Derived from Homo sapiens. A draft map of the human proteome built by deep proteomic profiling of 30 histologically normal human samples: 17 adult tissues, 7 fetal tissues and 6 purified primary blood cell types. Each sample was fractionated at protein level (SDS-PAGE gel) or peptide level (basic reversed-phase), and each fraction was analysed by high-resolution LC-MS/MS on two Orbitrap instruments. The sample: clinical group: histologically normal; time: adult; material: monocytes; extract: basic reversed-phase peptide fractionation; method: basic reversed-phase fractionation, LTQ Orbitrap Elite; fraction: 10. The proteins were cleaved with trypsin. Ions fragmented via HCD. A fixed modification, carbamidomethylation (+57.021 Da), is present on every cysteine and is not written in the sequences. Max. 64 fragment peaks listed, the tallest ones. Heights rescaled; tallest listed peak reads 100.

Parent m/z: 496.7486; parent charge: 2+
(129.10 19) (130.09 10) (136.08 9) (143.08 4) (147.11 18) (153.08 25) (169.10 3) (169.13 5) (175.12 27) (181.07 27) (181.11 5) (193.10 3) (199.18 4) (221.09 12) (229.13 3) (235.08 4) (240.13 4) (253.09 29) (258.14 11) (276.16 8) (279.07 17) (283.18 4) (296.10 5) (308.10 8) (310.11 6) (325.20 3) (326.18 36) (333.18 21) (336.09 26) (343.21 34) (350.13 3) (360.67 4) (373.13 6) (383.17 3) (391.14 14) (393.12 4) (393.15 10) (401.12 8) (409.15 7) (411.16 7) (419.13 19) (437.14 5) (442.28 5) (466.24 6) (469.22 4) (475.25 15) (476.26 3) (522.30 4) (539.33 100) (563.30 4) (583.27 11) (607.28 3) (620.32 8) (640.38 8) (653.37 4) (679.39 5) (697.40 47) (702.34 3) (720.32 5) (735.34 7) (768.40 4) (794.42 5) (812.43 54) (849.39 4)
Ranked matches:
  (carb)-HDGTPVPAR: 0.99
PTMs: carbamylation on the N-terminus
Formula: C41H65N15O14
Backbone bonds with an ion: 7 of 8
From protein: Apolipoprotein B receptor (APOBR, Q0VD83)
Location: 1060-1068
Annotation: 153.08 = a1 | 169.10 = internal PA | 175.12 = y1 | 181.07 = b1 | 229.13 = y2-NH3 | 296.10 = b2 | 325.20 = y3-H2O | 326.18 = y3-NH3 | 343.21 = y3 | 442.28 = y4 | 522.30 = y5-NH3 | 539.33 = y5 | 640.38 = y6 | 679.39 = y7-H2O | 697.40 = y7 | 794.42 = y8-H2O | 812.43 = y8